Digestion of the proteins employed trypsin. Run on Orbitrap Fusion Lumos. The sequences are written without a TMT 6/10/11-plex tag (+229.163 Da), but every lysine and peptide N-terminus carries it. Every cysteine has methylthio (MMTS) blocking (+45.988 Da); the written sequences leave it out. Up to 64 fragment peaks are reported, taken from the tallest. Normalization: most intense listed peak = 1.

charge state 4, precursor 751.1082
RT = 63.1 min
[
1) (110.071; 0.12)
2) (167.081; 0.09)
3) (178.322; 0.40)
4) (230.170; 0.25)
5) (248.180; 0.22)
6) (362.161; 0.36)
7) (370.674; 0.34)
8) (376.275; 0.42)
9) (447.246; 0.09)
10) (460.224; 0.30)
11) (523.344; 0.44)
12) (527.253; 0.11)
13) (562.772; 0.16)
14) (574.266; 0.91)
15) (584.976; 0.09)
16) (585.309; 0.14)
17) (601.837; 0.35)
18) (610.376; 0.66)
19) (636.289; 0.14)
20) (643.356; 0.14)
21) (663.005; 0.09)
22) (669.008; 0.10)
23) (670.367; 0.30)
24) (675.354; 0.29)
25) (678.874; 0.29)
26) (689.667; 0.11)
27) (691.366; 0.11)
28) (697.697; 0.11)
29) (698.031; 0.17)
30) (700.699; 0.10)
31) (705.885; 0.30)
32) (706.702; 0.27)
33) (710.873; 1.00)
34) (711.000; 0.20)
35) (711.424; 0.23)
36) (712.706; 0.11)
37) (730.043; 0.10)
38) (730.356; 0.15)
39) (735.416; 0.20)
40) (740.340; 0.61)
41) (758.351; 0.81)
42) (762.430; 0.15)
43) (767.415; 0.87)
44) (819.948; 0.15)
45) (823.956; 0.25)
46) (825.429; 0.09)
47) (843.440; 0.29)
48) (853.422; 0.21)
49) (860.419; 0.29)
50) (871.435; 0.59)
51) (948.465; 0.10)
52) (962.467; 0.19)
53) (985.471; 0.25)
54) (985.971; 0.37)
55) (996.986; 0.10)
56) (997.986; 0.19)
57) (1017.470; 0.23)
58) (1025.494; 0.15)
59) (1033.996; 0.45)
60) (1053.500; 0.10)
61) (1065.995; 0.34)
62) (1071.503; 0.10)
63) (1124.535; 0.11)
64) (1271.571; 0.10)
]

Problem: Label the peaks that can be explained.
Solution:
y_1: 376.275
y_2: 523.344
y_3: 610.376
y_4: 711.424
y_5: 860.419
y_15++: 1017.470
y_16++: 1065.995
y_16+++: 711.000
b_2: 460.224
b_3: 574.266
b_5: 758.351
b_6: 871.435
b_15++: 962.467
b_16++: 997.986
b_17++: 1071.503
y_15-CH4SO++: 985.471
y_16-CH4SO++: 1033.996
b_5-H2O: 740.340
b_6-H2O: 853.422
a_5: 730.356
a_6: 843.440
intact tag: 230.170
y_15-CH4SO++ isotope: 985.971

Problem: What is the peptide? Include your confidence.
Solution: DDNPSLPPFERPEAEAM[Oxidation]CTSFK
Probability: 99%